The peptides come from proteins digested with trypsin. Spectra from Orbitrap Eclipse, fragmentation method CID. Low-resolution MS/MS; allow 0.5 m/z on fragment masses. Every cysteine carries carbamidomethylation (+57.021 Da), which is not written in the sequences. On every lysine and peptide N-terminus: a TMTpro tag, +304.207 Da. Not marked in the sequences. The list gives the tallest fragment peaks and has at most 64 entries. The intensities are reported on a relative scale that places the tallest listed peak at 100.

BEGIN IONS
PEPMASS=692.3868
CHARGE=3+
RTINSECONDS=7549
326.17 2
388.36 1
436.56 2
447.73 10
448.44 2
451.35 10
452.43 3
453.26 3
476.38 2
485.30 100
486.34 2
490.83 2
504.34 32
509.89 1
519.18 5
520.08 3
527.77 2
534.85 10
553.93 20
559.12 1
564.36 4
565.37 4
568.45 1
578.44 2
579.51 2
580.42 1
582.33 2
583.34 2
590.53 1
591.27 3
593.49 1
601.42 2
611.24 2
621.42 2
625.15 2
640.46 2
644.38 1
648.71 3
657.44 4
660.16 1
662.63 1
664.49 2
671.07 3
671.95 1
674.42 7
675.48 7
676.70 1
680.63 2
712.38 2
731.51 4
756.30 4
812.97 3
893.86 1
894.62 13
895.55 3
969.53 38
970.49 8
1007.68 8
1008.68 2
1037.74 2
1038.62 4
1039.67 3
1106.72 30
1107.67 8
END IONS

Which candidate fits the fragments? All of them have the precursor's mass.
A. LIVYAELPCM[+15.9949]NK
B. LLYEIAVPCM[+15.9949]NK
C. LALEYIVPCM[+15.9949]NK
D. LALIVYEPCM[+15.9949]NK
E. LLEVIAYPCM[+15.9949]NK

Choose C, LALEYIVPCM[+15.9949]NK.

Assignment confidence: 99%
Annotation: {"y5++": 485.30, "y5+": 969.53, "b6++": 504.34, "b7+": 1106.72, "b7++": 553.93, "b5+": 894.62, "y1+": 451.35, "y6++": 534.85, "b5++": 447.73, "b6+": 1007.68, "y5+ isotope": 970.49, "b7+ isotope": 1107.67, "b4+": 731.51, "b11++": 812.97, "y1+ isotope": 452.43, "y7++": 591.27, "b5+ isotope": 895.55, "y3+": 712.38, "b6+ isotope": 1008.68}